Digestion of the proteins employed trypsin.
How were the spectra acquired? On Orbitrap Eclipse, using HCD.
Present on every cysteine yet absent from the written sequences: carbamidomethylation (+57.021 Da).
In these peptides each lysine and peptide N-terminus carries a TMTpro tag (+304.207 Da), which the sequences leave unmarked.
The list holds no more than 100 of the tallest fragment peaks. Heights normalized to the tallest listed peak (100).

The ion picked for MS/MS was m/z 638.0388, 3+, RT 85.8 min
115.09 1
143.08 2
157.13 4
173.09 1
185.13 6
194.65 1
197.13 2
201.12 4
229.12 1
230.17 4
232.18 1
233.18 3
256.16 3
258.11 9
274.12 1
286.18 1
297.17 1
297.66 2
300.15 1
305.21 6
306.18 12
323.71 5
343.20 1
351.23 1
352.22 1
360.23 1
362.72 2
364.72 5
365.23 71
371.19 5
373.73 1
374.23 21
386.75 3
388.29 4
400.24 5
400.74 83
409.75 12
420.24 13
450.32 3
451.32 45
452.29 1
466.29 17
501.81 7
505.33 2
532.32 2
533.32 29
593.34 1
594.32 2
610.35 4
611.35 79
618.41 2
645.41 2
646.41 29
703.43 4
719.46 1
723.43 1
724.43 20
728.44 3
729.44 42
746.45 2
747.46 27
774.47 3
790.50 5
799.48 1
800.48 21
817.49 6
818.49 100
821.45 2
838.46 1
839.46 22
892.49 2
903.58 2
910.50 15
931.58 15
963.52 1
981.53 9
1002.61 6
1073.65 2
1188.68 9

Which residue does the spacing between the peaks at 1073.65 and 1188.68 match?
Measured gap 115.03 versus residue mass 115.03: a match to aspartate (D).

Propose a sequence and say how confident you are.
{"DILTAIAADLCK": "99%"}

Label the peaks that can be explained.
[(451.32, "y1 +K"), (611.35, "y2 +C"), (306.18, "y2^2"), (724.43, "y3 +L"), (362.72, "y3^2"), (839.46, "y4 +D"), (910.50, "y5 +A"), (981.53, "y6 +A"), (420.24, "b1 +D"), (533.32, "b2 +I"), (646.41, "b3 +L"), (747.46, "b4 +T"), (818.49, "b5 +A"), (931.58, "b6 +I"), (1002.61, "b7 +A"), (1073.65, "b8 +A"), (1188.68, "b9 +D"), (593.34, "y2-H2O"), (594.32, "y2-NH3"), (297.66, "y2-NH3^2"), (821.45, "y4-H2O"), (892.49, "y5-H2O"), (963.52, "y6-H2O"), (729.44, "b4-H2O"), (800.48, "b5-H2O"), (505.33, "a2"), (618.41, "a3"), (719.46, "a4"), (790.50, "a5"), (903.58, "a6"), (115.09, "int. AA-CO"), (143.08, "int. AA"), (157.13, "int. AI-CO"), (173.09, "int. TA"), (185.13, "int. AI"), (201.12, "int. DL-CO"), (229.12, "int. DL"), (256.16, "int. AIA"), (258.11, "int. AAD"), (274.12, "int. LC"), (286.18, "int. LTA"), (300.15, "int. ADL"), (371.19, "int. IAAD"), (305.21, "intact tag")]

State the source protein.
Aldehyde dehydrogenase family 3 member A2 (ALDH3A2, P51648), residues 40 to 51.